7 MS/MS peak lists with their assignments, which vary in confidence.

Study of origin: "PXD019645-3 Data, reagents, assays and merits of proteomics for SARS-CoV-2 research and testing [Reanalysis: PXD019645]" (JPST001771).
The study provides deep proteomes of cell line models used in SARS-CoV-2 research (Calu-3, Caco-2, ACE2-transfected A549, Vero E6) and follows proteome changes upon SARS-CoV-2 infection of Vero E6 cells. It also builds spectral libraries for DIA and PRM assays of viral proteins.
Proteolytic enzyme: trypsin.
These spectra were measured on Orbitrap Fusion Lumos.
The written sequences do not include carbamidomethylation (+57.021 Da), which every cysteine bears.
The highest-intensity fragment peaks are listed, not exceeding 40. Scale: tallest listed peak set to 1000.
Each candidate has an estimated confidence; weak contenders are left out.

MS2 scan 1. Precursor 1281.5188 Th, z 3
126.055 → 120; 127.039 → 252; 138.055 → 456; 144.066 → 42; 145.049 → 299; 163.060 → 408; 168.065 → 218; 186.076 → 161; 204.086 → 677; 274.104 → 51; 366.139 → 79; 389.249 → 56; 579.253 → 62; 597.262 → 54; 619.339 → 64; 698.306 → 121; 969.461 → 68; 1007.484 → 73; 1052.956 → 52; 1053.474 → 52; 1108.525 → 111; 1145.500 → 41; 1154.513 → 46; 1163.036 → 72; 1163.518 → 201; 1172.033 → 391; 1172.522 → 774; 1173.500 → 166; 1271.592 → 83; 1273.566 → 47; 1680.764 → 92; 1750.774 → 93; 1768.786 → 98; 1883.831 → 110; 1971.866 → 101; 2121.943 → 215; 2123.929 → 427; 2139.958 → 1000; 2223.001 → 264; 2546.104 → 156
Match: SDAVSHTGN(HexNAc2Hex8)YTCEVTELTR, 90%
Formula: C151H244N28O85S; Share of listed intensity explained: 53%; Bond coverage: 10 of 18; Residues whose order the peaks leave open: S1-D2, V4-S5, G8-N9, C12-V14, T15-E16, L17-R19
What each peak is:
ion	m/z
HexNAc fragment	138.06
HexNAc fragment	144.07
HexNAc-2H2O	168.07
HexNAc-H2O	186.08
HexNAc	204.09
b3	274.10
HexHexNAc	366.14
y3	389.25
b6-H2O	579.25
b6	597.26
y5	619.34
b7	698.31
y17++	969.46
y8	1007.48
y9	1108.53
Y1++	1172.03
y10	1271.59
Y2++	1273.57
y14	1680.76
y15-NH3	1750.77
Y0	2139.96
Y2	2546.10

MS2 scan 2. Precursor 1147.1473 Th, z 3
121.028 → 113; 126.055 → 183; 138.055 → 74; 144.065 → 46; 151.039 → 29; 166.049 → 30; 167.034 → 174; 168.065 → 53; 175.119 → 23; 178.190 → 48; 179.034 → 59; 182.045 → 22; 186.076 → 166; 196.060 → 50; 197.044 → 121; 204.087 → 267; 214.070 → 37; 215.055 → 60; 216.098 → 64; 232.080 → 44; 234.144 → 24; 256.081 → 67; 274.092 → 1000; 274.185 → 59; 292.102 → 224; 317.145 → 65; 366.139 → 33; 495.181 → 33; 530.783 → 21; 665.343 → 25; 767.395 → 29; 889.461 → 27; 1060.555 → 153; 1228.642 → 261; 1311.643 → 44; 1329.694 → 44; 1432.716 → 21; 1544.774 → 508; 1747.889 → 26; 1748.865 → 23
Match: not identified

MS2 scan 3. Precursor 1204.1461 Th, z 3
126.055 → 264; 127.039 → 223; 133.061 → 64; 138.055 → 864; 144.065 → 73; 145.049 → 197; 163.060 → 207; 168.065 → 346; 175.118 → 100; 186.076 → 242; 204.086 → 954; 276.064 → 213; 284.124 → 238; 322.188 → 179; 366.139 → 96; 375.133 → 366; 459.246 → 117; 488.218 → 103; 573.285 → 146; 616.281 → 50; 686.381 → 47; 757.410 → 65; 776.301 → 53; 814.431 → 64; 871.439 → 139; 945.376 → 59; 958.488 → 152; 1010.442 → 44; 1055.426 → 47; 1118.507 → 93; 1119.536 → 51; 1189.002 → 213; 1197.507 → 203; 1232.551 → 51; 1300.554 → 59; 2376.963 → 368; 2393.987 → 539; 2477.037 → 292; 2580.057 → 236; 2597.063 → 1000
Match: DCVLQCEEQN(HexNAc2Hex5)CSGGALNHFR, 90%
Formula: C141H224N34O70S3; Share of listed intensity explained: 71%; Bond coverage: 15 of 19; Residues whose order the peaks leave open: D1-C2, E7-Q9, S12-G13
What each peak is:
ion	m/z
HexNAc fragment	138.06
HexNAc fragment	144.07
HexNAc-2H2O	168.07
y1	175.12
HexNAc-H2O	186.08
HexNAc	204.09
b2	276.06
y2	322.19
HexHexNAc	366.14
b3	375.13
y3	459.25
b4	488.22
y4	573.29
b5	616.28
y5	686.38
y6	757.41
b6	776.30
y7	814.43
y16-NH3++	945.38
y9	958.49
y17++	1010.44
y10	1118.51
Y0++	1197.51
y11	1232.55
Y0	2393.99
Y1	2597.06

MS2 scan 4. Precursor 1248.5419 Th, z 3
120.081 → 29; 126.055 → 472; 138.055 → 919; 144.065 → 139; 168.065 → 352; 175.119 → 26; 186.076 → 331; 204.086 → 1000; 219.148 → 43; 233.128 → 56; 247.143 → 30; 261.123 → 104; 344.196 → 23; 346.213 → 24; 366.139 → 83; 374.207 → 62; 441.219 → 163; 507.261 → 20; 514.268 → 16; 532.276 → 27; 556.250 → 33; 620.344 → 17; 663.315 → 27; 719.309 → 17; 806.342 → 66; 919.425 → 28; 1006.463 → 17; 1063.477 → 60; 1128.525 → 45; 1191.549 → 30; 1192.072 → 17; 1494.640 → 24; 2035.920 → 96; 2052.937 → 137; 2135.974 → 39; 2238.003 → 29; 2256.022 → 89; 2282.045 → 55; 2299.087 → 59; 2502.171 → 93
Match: VFPYISAMVNNGSLSYDHER with an N-glycan of about 1445 Da, composition not settled, 90%
What each peak is:
ion	m/z
Imm-F	120.08
HexNAc fragment	138.06
HexNAc fragment	144.07
HexNAc-2H2O	168.07
y1	175.12
HexNAc-H2O	186.08
HexNAc	204.09
a2	219.15
internal-PY-CO	233.13
b2	247.14
internal-PY	261.12
b3	344.20
HexHexNAc	366.14
internal-PYI	374.21
y3	441.22
b4	507.26
internal-PYISA	532.28
y4	556.25
b5	620.34
internal-PYISAM	663.32
y5	719.31
y6	806.34
y7	919.43
y8	1006.46
y9	1063.48
y18-NH3	2035.92
y18	2052.94
Y0	2299.09
Y1	2502.17

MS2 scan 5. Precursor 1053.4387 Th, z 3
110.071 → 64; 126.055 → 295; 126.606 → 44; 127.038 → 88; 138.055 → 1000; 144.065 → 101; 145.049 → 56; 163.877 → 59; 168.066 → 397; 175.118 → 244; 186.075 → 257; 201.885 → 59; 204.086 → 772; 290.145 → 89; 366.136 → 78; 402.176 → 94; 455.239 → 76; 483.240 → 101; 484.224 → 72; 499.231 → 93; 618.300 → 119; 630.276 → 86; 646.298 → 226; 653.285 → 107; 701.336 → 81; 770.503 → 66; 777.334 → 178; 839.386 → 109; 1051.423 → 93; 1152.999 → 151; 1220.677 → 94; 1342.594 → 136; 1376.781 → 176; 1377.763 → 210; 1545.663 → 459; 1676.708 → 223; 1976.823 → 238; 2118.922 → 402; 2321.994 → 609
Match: FPTHYMPYNESVSFEDR carrying about 1038 Da of N-glycan of unsettled composition, taking the precursor as the M+1 isotope peak, 90%
What each peak is:
ion	m/z
Imm-H	110.07
HexNAc fragment	138.06
HexNAc fragment	144.07
HexNAc-2H2O	168.07
y1	175.12
HexNAc-H2O	186.08
HexNAc	204.09
y2	290.15
HexHexNAc	366.14
internal-THY	402.18
a4	455.24
b4	483.24
internal-PTHY	499.23
a5	618.30
b5	646.30
y5	653.29
b6	777.33
y7	839.39
y11	1342.59
Y0	2118.92
Y1	2321.99

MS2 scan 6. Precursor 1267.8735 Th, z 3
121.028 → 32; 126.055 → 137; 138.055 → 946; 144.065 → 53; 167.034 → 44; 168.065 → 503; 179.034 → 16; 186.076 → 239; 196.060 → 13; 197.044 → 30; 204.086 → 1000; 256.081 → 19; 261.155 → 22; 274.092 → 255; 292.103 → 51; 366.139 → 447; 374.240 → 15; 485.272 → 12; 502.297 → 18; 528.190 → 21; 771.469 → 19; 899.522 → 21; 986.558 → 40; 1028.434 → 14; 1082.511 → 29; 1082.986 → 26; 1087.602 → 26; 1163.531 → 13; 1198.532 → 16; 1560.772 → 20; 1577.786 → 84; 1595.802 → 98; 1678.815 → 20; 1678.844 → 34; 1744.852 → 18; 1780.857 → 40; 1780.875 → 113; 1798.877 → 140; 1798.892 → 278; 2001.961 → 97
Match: EAGNHTSGAGLVQINK carrying about 2206 Da of N-glycan of unsettled composition, 90%
What each peak is:
ion	m/z
HexNAc fragment	138.06
HexNAc fragment	144.07
HexNAc-2H2O	168.07
HexNAc-H2O	186.08
HexNAc	204.09
y2	261.16
NeuAc-H2O	274.09
NeuAc	292.10
HexHexNAc	366.14
y3	374.24
y4-NH3	485.27
y4	502.30
Hex2HexNAc	528.19
y7	771.47
y9	899.52
y10	986.56
Y3++	1082.51
y11	1087.60
Y4++	1163.53
Y0	1595.80
Y1	1798.89
Y2	2001.96

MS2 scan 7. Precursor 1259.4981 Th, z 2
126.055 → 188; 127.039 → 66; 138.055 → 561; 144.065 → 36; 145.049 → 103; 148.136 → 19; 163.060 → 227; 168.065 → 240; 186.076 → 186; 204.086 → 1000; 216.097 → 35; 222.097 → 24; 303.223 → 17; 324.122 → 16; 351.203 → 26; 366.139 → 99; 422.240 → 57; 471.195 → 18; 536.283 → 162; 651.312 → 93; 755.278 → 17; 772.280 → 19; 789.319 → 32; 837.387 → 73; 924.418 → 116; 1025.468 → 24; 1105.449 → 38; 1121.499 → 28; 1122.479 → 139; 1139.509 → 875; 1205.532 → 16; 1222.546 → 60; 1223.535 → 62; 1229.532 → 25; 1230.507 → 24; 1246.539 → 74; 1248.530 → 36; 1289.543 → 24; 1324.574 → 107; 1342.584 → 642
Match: N(HexNAc2Hex6)TSWDNAGFK, 90%
Formula: C102H156N16O57; Share of listed intensity explained: 77%; Bond coverage: 7 of 9; Residues whose order the peaks leave open: G8-K10
What each peak is:
ion	m/z
HexNAc fragment	138.06
HexNAc fragment	144.07
HexNAc-2H2O	168.07
HexNAc-H2O	186.08
HexNAc	204.09
b2	216.10
y3	351.20
HexHexNAc	366.14
y4	422.24
b4-H2O	471.20
y5	536.28
y6	651.31
b7-NH3	772.28
b7	789.32
y7	837.39
y8	924.42
y9	1025.47
Y0	1139.51
Y1	1342.58